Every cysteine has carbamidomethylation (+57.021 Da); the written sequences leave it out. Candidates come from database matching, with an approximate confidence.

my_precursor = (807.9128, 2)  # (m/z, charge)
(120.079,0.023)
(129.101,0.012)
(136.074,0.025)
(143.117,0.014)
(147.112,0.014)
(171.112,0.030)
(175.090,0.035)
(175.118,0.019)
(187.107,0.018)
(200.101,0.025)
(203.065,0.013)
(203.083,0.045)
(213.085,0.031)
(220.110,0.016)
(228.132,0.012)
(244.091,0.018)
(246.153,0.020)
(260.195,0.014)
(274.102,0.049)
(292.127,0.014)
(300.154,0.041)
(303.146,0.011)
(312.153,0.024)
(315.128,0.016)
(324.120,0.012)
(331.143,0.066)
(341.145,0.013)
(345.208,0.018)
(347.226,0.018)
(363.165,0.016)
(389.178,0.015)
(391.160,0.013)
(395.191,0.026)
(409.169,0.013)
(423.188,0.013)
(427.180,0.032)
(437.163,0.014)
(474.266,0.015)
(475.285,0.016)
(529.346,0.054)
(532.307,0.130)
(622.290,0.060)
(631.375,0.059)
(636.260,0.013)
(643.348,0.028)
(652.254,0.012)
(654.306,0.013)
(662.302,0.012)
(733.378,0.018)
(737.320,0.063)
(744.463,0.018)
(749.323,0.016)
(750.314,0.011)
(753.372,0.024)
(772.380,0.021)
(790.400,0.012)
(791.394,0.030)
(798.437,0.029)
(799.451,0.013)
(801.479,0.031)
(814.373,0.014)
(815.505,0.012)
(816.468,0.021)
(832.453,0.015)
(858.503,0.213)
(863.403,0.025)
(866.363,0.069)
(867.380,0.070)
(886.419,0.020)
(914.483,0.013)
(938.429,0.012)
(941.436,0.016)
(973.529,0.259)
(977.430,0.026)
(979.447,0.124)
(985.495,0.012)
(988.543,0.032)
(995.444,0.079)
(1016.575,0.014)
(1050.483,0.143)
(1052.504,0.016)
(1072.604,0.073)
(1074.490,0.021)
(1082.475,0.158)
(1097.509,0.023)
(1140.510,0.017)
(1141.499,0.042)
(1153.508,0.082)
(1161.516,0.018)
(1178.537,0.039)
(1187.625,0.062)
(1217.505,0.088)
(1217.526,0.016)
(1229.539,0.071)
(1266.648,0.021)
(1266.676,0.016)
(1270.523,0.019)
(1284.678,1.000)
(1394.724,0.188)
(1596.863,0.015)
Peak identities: 147.112: y1 +K | 260.195: y2 +L | 347.226: y3 +S | 475.285: y5 +GA | 532.307: y6 +G | 631.375: y7 +V | 744.463: y8 +L | 801.479: y9 +G | 858.503: y10 +G | 973.529: y11 +D | 1072.604: y12 +V | 1187.625: y13 +D | 1284.678: y14 +P | 203.083: b2 +MA | 331.143: b3 +Q | 129.101: y1-18 | 1266.676: y14-18 | 1394.724: y15-18 | 733.378: y16-18(2+) | 175.090: a2 | 303.146: a3 | 143.117: int. GL-28 | 171.112: int. GL | 200.101: int. AQ | 213.085: int. PD | 228.132: int. GGL | 312.153: int. PDV | 341.145: int. QPD | 427.180: int. PDVD
Best candidate: MAQPDVDGGLVGGASLK
Match confidence: 99%
Also possible: none found
Modifications: none; Calculated mass: 1613.8083 Da; Precursor error: +1.7 ppm; Explained intensity: 53%; Protein: Triosephosphate isomerase (tpiA, A0A2X0VG82); Location: 230-246; Peptide ends: one end was not made by the enzyme

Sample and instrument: Organism of origin: Schaalia odontolytica. Protein cleavage by trypsin. Acquired on Orbitrap Fusion.